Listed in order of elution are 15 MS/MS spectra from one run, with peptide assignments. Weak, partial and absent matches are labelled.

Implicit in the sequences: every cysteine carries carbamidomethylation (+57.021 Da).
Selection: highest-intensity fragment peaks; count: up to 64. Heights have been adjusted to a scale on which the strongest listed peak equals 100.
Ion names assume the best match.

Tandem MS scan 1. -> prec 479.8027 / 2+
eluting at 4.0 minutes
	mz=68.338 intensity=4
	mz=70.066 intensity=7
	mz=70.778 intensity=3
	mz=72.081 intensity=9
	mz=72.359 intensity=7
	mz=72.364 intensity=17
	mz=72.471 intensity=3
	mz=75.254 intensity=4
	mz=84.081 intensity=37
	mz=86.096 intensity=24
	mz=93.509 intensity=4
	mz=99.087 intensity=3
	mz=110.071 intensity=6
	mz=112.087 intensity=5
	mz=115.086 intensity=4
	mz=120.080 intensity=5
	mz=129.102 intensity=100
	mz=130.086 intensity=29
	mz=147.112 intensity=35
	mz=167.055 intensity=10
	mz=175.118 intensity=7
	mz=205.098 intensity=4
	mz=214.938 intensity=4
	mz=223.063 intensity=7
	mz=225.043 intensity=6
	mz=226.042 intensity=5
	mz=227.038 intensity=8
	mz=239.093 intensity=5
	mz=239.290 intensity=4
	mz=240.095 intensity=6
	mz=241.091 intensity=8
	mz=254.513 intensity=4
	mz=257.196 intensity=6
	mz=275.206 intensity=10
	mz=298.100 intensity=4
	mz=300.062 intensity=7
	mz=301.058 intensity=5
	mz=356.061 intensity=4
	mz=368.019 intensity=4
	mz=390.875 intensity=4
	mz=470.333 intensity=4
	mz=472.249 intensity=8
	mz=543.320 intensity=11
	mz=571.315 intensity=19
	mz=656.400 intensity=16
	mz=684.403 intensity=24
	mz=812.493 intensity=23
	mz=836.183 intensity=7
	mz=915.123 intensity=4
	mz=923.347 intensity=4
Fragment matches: 147.112 [y1 +K], 275.206 [y2 +K], 472.249 [b4], 571.315 [b5 +V], 684.403 [b6 +I], 812.493 [b7 +K], 129.102 [y1-H2O], 130.086 [y1-NH3], 257.196 [y2-H2O], 470.333 [y4-NH3], 543.320 [a5], 72.081 [Imm-V], 84.081 [Imm-K-NH3], 86.096 [Imm-L/I], 112.087 [Imm-R-NH3]
Leading candidate: RVESVIKK [0.75]

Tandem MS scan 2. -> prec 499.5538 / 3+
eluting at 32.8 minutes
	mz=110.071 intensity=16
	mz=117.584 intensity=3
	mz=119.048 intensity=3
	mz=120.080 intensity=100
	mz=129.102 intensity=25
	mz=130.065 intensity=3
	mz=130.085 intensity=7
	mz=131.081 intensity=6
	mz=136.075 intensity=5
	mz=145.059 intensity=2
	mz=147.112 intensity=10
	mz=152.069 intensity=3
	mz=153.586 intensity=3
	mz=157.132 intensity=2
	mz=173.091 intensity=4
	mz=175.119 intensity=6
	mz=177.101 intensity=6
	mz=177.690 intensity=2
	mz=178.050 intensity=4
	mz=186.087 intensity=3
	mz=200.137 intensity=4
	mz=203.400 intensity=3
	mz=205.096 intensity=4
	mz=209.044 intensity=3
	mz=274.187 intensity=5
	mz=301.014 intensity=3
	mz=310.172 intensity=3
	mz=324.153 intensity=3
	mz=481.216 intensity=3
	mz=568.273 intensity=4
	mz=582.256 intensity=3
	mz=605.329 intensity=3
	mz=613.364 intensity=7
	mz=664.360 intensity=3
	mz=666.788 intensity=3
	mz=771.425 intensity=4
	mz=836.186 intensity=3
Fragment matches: no assignments
Leading candidate: none found

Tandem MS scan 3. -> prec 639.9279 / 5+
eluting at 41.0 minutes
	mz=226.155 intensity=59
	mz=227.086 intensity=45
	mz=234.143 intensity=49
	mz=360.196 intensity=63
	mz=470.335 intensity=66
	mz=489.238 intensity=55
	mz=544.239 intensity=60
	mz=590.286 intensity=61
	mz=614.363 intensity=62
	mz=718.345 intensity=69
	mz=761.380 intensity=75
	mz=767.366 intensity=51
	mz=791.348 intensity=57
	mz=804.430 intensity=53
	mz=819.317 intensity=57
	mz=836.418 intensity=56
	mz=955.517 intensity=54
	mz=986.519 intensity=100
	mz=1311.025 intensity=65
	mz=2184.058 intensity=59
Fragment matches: no assignments
Leading candidate: no confident match

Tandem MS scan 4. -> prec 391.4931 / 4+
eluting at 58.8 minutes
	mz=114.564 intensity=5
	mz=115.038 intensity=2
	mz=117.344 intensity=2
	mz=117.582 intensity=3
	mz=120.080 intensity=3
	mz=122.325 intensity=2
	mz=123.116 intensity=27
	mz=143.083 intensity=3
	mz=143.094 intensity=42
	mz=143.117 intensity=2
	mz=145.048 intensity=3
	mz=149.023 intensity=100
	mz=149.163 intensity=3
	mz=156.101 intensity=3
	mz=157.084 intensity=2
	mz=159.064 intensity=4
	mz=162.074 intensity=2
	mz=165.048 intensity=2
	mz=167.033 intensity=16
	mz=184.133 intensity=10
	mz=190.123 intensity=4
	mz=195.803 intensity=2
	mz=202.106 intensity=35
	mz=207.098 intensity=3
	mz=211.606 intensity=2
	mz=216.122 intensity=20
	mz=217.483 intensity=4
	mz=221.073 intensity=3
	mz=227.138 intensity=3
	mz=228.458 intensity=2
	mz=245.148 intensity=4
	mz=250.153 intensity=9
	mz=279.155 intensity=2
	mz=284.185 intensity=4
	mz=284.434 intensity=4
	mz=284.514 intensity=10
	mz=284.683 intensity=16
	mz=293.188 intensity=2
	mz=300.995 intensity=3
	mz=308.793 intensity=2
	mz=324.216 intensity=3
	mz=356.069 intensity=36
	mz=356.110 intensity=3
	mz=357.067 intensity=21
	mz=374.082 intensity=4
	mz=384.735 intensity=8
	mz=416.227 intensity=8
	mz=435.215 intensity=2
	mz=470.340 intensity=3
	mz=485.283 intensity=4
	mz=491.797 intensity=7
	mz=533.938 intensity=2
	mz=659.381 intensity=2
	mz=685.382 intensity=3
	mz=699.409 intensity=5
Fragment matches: no assignments
Leading candidate: unassigned

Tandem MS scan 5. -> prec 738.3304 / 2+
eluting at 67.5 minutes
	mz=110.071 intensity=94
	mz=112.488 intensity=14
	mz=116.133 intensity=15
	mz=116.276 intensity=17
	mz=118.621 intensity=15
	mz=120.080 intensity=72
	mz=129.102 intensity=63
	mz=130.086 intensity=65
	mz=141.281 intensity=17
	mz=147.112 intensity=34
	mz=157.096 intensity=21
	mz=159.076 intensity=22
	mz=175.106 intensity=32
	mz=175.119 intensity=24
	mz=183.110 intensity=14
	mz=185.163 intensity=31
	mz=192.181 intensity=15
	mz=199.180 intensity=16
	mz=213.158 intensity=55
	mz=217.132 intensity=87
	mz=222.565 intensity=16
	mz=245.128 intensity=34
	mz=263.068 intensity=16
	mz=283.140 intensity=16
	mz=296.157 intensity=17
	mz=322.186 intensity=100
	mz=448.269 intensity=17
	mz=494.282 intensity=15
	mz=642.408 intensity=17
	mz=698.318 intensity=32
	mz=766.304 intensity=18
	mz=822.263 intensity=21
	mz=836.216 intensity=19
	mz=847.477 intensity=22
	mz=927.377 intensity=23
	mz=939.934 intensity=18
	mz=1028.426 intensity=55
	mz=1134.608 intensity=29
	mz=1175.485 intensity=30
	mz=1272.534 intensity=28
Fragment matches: no assignments
Leading candidate: unknown

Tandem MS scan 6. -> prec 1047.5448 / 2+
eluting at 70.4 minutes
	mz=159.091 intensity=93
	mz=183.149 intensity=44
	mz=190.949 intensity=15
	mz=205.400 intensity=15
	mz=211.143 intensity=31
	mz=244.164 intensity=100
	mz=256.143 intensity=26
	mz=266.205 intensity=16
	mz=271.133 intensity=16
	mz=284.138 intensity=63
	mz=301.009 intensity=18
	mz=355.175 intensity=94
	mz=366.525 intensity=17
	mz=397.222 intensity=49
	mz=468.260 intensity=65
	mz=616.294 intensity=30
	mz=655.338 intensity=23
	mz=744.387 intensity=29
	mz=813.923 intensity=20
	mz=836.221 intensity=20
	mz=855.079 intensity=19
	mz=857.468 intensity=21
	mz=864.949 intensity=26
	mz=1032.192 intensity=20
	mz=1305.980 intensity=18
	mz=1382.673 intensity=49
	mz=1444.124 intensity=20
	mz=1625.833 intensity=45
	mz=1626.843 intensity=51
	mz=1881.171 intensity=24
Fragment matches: no assignments
Leading candidate: unidentified

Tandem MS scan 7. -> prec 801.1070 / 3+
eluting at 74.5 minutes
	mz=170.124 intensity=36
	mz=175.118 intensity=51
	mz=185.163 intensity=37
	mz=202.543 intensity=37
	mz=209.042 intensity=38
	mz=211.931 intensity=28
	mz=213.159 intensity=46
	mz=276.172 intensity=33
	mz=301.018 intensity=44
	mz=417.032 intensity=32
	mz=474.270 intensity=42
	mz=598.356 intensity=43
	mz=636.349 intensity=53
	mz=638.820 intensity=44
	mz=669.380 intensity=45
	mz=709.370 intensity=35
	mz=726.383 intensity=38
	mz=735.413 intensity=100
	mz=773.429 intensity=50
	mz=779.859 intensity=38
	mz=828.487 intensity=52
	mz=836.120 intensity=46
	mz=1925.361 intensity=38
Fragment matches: 828.487 [y9], 213.159 [b2 +VL], 636.349 [b6], 735.413 [b7 +V], 638.820 [b13(2+)], 669.380 [y15-NH3(2+)], 726.383 [y16-NH3(2+)], 185.163 [a2]
Leading candidate: VLSHAQVPTNDGGLALGQAVIAAAK [0.60]

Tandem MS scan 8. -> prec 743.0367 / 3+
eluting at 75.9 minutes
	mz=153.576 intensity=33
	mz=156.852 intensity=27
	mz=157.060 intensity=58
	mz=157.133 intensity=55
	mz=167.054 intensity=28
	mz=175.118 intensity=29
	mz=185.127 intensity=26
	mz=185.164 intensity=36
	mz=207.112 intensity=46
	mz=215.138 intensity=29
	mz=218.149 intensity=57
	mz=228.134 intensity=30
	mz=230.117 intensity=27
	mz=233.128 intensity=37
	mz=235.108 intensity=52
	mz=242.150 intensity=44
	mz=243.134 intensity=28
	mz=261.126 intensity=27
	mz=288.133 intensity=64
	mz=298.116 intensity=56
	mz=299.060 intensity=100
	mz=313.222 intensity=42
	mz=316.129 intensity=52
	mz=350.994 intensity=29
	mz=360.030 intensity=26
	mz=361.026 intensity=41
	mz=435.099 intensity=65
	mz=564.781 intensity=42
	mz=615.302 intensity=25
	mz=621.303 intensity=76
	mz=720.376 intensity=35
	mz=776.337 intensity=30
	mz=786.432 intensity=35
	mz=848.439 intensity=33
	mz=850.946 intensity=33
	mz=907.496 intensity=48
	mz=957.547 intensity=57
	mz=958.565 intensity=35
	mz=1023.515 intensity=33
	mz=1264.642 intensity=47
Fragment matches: 621.303 [y5], 720.376 [y6 +V], 848.439 [y7 +Q], 1264.642 [y11], 235.108 [b2 +AY], 207.112 [a2]
Leading candidate: AYLEGTNTLGPYVQVSCNIK [0.90]
Chemical formula: C98H155N25O32S
Cleavages seen: 5 of 19
Species: Nitrospira moscoviensis

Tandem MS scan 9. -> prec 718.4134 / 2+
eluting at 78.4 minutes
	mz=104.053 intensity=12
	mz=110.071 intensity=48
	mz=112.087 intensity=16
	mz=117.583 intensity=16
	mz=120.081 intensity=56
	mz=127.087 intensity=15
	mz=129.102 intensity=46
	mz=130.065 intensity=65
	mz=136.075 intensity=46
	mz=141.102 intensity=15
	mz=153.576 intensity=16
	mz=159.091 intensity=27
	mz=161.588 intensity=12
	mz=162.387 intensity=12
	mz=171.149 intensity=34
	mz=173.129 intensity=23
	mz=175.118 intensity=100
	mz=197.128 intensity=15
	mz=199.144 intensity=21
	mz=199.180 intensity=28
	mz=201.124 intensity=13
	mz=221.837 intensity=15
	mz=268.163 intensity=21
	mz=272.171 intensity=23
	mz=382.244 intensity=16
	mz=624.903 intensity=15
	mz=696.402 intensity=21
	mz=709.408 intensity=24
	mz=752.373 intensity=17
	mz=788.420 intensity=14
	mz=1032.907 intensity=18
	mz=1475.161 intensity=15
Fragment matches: 175.118 [y1 +R], 272.171 [y2 +P], 709.408 [parent-H2O(2+)], 112.087 [Imm-R-NH3]
Leading candidate: KGTPRGPNSLRPR [0.60]

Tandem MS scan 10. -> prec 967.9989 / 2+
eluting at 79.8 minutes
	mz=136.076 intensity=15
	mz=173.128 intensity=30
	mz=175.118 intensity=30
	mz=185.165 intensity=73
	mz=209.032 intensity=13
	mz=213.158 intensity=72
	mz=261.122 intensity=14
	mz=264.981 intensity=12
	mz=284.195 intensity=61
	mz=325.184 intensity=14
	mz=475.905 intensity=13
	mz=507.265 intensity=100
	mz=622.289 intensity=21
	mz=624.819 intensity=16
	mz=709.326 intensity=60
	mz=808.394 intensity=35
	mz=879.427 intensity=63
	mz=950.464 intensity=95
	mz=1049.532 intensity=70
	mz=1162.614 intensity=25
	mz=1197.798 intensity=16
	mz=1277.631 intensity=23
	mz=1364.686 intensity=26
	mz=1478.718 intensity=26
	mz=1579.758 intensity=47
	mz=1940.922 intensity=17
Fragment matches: no assignments
Leading candidate: unassigned

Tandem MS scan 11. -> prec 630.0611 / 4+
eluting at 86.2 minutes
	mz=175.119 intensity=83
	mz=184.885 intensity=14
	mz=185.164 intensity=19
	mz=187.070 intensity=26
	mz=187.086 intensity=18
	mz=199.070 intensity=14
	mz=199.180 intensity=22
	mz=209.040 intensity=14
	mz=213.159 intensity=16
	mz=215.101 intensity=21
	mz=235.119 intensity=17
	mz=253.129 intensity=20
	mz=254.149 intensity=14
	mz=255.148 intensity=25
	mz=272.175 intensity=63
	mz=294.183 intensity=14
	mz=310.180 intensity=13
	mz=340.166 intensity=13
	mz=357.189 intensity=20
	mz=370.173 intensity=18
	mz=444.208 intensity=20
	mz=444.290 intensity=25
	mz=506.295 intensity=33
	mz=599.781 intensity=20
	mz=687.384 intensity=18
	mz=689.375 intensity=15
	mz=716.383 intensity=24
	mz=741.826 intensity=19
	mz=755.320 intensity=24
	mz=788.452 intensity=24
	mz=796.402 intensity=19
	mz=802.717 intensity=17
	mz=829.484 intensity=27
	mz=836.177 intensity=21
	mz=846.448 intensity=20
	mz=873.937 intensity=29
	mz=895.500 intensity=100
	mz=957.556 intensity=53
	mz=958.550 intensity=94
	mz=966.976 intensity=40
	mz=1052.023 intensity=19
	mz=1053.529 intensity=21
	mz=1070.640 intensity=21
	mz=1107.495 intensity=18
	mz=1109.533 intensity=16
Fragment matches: no assignments
Leading candidate: not identified

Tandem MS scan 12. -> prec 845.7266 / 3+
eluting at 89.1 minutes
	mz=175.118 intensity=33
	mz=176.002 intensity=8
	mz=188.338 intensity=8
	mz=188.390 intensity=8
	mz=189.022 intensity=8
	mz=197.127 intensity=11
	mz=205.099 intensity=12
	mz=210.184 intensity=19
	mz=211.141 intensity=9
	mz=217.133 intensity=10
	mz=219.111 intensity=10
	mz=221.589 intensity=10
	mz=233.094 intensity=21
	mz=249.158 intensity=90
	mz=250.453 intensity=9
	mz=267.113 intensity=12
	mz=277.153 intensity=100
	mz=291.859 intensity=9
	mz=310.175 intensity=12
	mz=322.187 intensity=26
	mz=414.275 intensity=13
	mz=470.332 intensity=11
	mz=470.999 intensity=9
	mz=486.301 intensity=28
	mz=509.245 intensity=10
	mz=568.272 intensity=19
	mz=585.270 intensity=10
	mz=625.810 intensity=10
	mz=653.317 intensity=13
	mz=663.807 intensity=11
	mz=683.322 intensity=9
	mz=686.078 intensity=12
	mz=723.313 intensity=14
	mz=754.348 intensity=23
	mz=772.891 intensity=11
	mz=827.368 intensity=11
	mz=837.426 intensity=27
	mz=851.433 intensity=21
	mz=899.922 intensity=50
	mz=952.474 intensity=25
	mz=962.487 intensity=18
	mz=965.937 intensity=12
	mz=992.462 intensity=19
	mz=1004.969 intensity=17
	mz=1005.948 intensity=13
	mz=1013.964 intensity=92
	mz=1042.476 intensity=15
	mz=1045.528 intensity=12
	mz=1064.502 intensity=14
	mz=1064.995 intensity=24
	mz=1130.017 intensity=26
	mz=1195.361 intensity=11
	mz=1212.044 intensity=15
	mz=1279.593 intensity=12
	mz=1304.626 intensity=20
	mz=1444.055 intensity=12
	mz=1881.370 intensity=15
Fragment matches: no assignments
Leading candidate: no peptide assigned

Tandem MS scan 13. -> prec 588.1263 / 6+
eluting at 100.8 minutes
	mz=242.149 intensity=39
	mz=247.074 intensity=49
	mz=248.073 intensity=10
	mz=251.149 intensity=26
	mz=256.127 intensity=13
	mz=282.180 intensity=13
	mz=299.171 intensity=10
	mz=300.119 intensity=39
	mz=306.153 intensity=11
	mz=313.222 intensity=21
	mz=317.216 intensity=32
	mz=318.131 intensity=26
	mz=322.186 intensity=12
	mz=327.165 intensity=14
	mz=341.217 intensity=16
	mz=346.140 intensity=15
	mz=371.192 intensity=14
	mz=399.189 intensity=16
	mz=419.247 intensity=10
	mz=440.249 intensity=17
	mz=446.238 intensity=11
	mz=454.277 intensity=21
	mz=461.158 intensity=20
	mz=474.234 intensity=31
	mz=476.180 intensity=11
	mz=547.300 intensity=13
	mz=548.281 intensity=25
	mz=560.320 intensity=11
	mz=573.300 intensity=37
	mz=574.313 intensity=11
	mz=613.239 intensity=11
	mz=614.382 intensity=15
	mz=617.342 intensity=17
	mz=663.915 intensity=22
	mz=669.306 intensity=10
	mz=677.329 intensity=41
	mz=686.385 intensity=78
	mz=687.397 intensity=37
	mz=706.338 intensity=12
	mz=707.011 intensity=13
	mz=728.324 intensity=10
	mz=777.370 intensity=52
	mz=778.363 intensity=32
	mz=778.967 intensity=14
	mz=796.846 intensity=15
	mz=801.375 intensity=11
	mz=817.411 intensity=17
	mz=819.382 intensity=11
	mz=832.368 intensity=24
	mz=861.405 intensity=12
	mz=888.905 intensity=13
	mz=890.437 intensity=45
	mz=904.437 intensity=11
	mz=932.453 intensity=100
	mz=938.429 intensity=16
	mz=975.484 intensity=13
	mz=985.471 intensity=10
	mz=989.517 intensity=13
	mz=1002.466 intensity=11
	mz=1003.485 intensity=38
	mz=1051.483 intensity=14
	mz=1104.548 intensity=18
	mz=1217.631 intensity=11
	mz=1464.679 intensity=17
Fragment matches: no assignments
Leading candidate: no reliable match

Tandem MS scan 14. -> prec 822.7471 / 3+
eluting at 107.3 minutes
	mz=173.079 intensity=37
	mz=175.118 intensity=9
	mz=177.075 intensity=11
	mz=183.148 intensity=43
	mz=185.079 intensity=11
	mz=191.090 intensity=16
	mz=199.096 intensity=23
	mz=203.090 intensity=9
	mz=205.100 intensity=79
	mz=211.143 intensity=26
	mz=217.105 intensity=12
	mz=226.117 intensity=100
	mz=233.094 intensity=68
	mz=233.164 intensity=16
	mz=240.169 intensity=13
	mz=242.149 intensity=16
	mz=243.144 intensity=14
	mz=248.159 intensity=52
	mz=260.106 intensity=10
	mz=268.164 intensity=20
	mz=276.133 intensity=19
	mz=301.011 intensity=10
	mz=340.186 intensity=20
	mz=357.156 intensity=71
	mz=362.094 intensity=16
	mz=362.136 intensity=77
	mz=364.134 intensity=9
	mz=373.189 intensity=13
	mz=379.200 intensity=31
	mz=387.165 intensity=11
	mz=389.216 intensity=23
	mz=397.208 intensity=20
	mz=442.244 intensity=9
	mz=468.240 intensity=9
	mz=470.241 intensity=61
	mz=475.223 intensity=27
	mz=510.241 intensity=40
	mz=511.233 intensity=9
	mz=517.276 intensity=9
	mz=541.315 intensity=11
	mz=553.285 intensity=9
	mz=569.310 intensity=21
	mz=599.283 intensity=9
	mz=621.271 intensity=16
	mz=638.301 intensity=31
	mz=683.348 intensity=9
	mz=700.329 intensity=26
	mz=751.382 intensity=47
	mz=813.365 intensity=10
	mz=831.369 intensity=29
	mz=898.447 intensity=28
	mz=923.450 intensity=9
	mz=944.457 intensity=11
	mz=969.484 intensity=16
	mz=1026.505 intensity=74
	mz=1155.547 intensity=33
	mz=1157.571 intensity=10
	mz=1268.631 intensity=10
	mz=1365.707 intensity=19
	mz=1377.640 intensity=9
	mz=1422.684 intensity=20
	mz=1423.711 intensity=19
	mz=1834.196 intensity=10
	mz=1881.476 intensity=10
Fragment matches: no assignments
Leading candidate: no reliable match

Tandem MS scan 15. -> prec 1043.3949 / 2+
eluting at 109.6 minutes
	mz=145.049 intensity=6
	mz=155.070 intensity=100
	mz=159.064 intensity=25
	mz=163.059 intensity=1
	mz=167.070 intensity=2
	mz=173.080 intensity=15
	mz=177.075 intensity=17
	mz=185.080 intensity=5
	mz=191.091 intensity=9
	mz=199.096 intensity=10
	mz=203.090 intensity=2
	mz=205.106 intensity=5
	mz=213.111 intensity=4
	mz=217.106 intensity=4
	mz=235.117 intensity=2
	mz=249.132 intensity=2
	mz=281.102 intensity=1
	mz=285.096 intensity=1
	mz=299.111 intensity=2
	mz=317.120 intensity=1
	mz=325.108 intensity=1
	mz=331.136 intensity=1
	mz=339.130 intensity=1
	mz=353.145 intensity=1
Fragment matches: no assignments
Leading candidate: unassigned

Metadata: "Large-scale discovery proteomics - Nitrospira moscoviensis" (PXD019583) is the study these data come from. Biological source: Nitrospira moscoviensis. Recorded for this sample: run type: fraction series; strain: M-1; genome: NZ_CP011801.1; material: cells; medium: NOB mineral salts medium with nitrite; setting: membrane bioreactor, steady state; extract: soluble protein fraction, high pH reversed-phase fractionated; fraction: high pH fraction 8. Protein cleavage by trypsin. Tandem mass spectra were obtained on Q Exactive.